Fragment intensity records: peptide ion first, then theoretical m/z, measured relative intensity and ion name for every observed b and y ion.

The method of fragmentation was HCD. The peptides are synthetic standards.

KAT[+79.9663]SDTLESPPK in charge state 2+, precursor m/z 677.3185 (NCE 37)
147.113 7 y1
200.139 25 b2
244.166 47 y2
341.218 100 y3
381.153 2 b3
428.250 29 y4
557.293 5 y5
583.212 2 b5
670.377 3 y6
684.260 6 b6
771.425 9 y7
797.344 5 b7
886.452 5 y8
926.387 4 b8
973.484 12 y9
1013.419 4 b9

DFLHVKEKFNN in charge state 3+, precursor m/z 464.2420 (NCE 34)
133.061 67 y1
247.104 13 y2
263.103 40 b2
390.206 10 y6²⁺
394.172 3 y3
439.740 7 y7²⁺
499.277 17 b8²⁺
508.270 87 y8²⁺
513.246 13 b4
522.267 13 y4
564.812 100 y9²⁺
572.811 13 b9²⁺
612.314 10 b5
629.833 10 b10²⁺
638.346 13 y10²⁺
651.310 20 y5
779.405 27 y6
878.473 27 y7

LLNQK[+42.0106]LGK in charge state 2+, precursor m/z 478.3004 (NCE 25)
147.113 2 y1
204.134 12 y2
227.175 28 b2
244.166 2 y4²⁺
317.218 6 y3
341.218 4 b3
365.216 8 y6²⁺
421.758 10 y7²⁺
469.277 3 b4
487.324 8 y4
615.382 9 y5
639.382 4 b5
729.425 100 y6
752.466 3 b6
809.488 1 b7
842.509 17 y7

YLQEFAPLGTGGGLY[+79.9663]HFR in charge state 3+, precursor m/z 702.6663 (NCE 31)
175.119 4 y1
277.155 13 b2
322.187 4 y2
405.213 6 b3
436.694 4 y6²⁺
459.246 4 y3
465.205 5 y7²⁺
493.716 9 y8²⁺
534.256 4 b4
544.240 6 y9²⁺
572.750 20 y10²⁺
629.292 8 y11²⁺
677.819 100 y12²⁺
702.276 9 y4
713.337 30 y13²⁺
752.361 3 b6
786.872 8 y14²⁺
815.360 2 y5
851.393 4 y15²⁺
872.381 8 y6
929.403 11 y7
986.424 24 y8
1087.472 9 y9
1144.494 24 y10
1257.578 6 y11
1354.630 16 y12
1425.667 2 y13

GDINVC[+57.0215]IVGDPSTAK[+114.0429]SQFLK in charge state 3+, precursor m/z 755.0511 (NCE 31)
147.113 11 y1
173.056 4 b2
260.197 8 y2
286.140 18 b3
400.183 22 b4
407.265 9 y3
432.751 2 y6²⁺
468.269 4 y7²⁺
499.251 28 b5
518.793 5 y8²⁺
535.324 6 y4
562.309 2 y9²⁺
610.835 100 y10²⁺
622.356 27 y5
659.282 6 b6
668.349 8 y11²⁺
696.859 16 y12²⁺
746.394 35 y13²⁺
772.366 6 b7
802.936 15 y14²⁺
864.494 18 y6
871.434 5 b8
882.951 31 y15²⁺
932.485 6 y16²⁺
935.531 16 y7
989.507 5 y17²⁺
1036.579 12 y8
1123.611 9 y9
1220.663 60 y10
1335.690 8 y11
1392.712 28 y12
1491.780 13 y13
1604.864 2 y14

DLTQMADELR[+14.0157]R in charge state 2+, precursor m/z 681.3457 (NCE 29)
175.119 18 y1
229.118 11 b2
330.166 6 b3
452.737 5 y7²⁺
458.225 6 b4
458.320 7 y3
516.766 5 y8²⁺
567.290 17 y9²⁺
587.362 30 y4
589.265 6 b5
623.832 100 y10²⁺
660.302 5 b6
702.389 4 y5
773.426 5 y6
775.329 8 b7
904.467 4 y7
1032.526 3 y8
1187.573 11 b10

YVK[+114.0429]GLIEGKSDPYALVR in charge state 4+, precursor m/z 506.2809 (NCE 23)
175.119 6 y1
194.139 5 y3²⁺
263.139 7 b2
274.187 21 y2
359.716 13 y6²⁺
387.271 57 y3
394.737 7 b6²⁺
449.914 9 y12³⁺
458.309 100 y4
459.258 4 b7²⁺
467.917 11 b12³⁺
505.277 7 b3
506.616 47 y14³⁺
545.951 5 b14³⁺
553.304 24 y10²⁺
587.328 18 y15³⁺
617.825 58 y11²⁺
620.351 5 y16³⁺
621.372 11 y5
652.846 57 b11²⁺
674.367 19 y12²⁺
675.382 34 b5
701.372 92 b12²⁺
718.425 8 y6
782.904 29 b13²⁺
788.466 12 b6
818.422 18 b14²⁺
917.509 4 b7
920.484 4 y8

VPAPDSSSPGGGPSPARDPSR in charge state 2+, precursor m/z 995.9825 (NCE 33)
175.119 9 y1
197.128 5 b2
268.166 3 b3
359.204 100 y3
474.231 2 y4
625.815 2 y13²⁺
669.331 2 y14²⁺
756.363 40 y16²⁺
798.422 2 y7
862.403 7 y18²⁺
897.922 6 y19²⁺
946.448 9 y20²⁺
1250.624 2 y13
1632.761 40 b18
1816.846 2 b20

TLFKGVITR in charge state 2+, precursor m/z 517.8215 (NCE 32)
175.119 10 y1
215.139 36 b2
276.167 21 y2
337.221 12 y6²⁺
362.207 3 b3
389.251 7 y3
410.756 33 y7²⁺
467.298 10 y8²⁺
488.319 6 y4
545.341 100 y5
547.324 2 b5
646.392 2 b6
673.436 51 y6
820.504 71 y7
933.588 2 y8

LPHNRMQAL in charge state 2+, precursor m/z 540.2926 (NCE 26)
132.102 1 y1
203.139 2 y2
211.144 5 b2
348.203 2 b3
435.224 100 y7²⁺
439.227 9 b7²⁺
474.745 13 b8²⁺
483.751 48 y8²⁺
618.347 3 b5
732.382 10 y6
869.441 16 y7
877.446 2 b7
966.494 4 y8

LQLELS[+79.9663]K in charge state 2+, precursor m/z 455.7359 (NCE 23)
147.113 11 y1
242.150 100 b2
314.111 4 y2
355.234 10 b3
399.194 6 y6²⁺
484.277 3 b4
556.238 3 y4
669.322 76 y5
797.380 4 y6

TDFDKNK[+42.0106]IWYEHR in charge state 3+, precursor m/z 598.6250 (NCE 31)
175.119 13 y1
217.082 26 b2
302.646 6 y4²⁺
312.178 25 y2
364.150 1 b3
395.685 10 y5²⁺
441.220 18 y3
446.214 12 b7²⁺
479.177 3 b4
594.301 3 y8²⁺
595.796 4 b9²⁺
604.284 54 y4
607.272 2 b5
658.349 14 y9²⁺
715.862 14 y10²⁺
721.315 7 b6
789.397 38 y11²⁺
790.363 100 y5
846.910 15 y12²⁺
891.421 21 b7
903.447 19 y6
1004.505 10 b8
1073.553 7 y7
1187.596 8 y8